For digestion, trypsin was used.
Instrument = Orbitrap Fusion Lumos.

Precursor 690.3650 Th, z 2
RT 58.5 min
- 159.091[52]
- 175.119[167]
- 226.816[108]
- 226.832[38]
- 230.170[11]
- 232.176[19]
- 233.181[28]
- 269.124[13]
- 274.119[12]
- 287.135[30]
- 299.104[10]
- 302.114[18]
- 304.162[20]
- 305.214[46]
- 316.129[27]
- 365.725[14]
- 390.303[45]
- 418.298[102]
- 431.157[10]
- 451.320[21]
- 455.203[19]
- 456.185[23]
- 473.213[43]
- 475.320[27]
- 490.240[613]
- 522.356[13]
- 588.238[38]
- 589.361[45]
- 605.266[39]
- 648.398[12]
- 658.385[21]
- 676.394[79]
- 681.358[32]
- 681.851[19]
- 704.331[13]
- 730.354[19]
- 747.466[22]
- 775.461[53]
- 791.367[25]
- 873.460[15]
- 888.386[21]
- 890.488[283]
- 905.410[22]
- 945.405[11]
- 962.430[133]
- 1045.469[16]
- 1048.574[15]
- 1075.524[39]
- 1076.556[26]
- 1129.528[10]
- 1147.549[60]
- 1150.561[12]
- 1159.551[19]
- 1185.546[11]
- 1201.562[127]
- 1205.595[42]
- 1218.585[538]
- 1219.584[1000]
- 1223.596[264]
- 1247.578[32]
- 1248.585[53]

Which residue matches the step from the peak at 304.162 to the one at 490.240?
With a residue mass of 186.079, tryptophan (W) matches the gap of 186.078.

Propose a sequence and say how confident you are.
(tmtpro)-LGNSVDWER (prob. 99%)

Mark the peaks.
159.091: Imm-W; 175.119: y1; 274.119: DW-CO internal; 287.135: y2-NH3; 302.114: DW internal; 304.162: y2; 305.214: intact tag; 316.129: WE internal; 390.303: a1; 418.298: b1; 431.157: DWE internal; 473.213: y3-NH3; 475.320: b2; 490.240: y3; 588.238: y4-NH3; 589.361: b3; 605.266: y4; 648.398: a4; 658.385: b4-H2O; 676.394: b4; 681.358: parent-H2O^2; 681.851: parent-NH3^2; 704.331: y5; 747.466: a5; 775.461: b5; 791.367: y6; 873.460: b6-NH3; 888.386: y7-NH3; 890.488: b6; 905.410: y7; 945.405: y8-NH3; 962.430: y8

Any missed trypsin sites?
None.

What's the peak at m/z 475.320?
At m/z 475.320: b2, corresponding to the first 2 residues (LG), charge 1+.